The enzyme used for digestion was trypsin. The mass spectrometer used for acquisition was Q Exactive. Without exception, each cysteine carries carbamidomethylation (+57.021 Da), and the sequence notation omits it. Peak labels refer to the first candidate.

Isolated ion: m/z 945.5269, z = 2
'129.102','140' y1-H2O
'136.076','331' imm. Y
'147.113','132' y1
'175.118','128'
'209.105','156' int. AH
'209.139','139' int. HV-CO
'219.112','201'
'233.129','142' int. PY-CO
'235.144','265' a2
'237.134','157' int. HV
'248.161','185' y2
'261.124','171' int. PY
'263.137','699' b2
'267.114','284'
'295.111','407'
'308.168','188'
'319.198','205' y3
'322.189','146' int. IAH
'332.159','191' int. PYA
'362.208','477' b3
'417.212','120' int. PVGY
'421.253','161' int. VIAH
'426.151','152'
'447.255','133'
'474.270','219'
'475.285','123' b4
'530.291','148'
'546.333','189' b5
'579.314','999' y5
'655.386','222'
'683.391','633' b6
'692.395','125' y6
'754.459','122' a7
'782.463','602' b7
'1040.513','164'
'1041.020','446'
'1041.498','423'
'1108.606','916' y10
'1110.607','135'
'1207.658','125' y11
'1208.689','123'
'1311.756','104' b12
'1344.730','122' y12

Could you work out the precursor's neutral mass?
With 1.00728 as the proton mass, (m/z − 1.00728) × 2 = 1889.039 Da.

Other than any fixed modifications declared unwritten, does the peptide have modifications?
No.

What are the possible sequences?
VYVIAHVPVGYLPYATK, almost certain, 99%

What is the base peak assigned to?
m/z 579.314, ion y5, the last 5 residues (PYATK), charge 1+.